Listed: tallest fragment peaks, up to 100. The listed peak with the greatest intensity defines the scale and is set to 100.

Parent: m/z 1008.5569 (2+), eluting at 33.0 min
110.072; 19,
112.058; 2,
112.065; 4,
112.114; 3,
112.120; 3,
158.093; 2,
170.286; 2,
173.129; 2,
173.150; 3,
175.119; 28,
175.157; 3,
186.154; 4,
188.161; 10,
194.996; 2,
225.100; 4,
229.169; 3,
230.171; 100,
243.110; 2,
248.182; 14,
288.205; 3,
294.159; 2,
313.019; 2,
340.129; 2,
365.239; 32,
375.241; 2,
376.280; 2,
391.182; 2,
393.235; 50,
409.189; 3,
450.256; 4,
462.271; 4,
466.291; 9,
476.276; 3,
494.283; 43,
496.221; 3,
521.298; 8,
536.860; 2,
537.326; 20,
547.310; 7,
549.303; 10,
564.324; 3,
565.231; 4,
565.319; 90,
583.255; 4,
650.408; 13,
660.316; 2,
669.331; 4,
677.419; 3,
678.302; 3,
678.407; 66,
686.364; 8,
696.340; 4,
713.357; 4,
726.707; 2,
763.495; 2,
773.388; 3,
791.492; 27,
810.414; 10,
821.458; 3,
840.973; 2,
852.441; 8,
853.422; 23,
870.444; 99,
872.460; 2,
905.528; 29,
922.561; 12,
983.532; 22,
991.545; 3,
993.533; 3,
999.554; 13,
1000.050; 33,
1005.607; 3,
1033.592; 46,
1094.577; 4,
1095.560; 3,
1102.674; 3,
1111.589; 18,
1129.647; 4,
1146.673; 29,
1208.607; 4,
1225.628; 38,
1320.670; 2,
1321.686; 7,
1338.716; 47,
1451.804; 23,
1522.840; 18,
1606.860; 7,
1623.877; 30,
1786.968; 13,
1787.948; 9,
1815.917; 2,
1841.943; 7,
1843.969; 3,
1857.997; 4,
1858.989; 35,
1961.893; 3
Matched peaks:
m/z 175.119: y1
m/z 288.205: y2
m/z 375.241: y3
m/z 462.271: y4
m/z 549.303: y5
m/z 686.364: y6
m/z 773.388: y7
m/z 870.444: y8
m/z 983.532: y9
m/z 1111.589: y10
m/z 1225.628: y11
m/z 1338.716: y12
m/z 1451.804: y13
m/z 1522.840: y14
m/z 1623.877: y15
m/z 393.235: b1
m/z 494.283: b2
m/z 565.319: b3
m/z 678.407: b4
m/z 791.492: b5
m/z 905.528: b6
m/z 1033.592: b7
m/z 1146.673: b8
m/z 821.458: b13^2
m/z 158.093: y1-NH3
m/z 669.331: y6-NH3
m/z 852.441: y8-H2O
m/z 853.422: y8-NH3
m/z 1094.577: y10-NH3
m/z 1208.607: y11-NH3
m/z 1321.686: y12-NH3
m/z 1606.860: y15-NH3
m/z 476.276: b2-H2O
m/z 547.310: b3-H2O
m/z 1129.647: b8-NH3
m/z 365.239: a1
m/z 466.291: a2
m/z 537.326: a3
m/z 650.408: a4
m/z 763.495: a5
m/z 999.554: precursor-H2O^2
m/z 1000.050: precursor-NH3^2
m/z 225.100: int(SH)
m/z 243.110: int(NQ)
m/z 496.221: int(PSHSS)
m/z 110.072: imm H
m/z 230.171: cleaved tag
Proposed peptide: [TMT6plex]-YTAILNQIPSHSSSIR (confident)
Modified residues: a TMT 6/10/11-plex tag on the N-terminus
Molecular formula: C86[13C]4H147N24[15N]O27
Calculated mass: 2015.1003 Da
Matched intensity: 82%
Backbone bonds with an ion: 15 of 15
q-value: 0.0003
From protein: Collagen alpha-1(XIV) chain (COL14A1, Q05707)
Location: 1635-1650
Neutral mass: 2015.099 Da
Order taken from the database: none

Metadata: The analysed material came from Homo sapiens. Sample conditions: run type: fraction series; material: synovial tissue; mixed groups: rheumatoid arthritis pools and osteoarthritis pools; extract: high pH reversed-phase peptide fraction. Proteins were cut into peptides with trypsin. Precursors were fragmented using HCD; instrument: Q Exactive.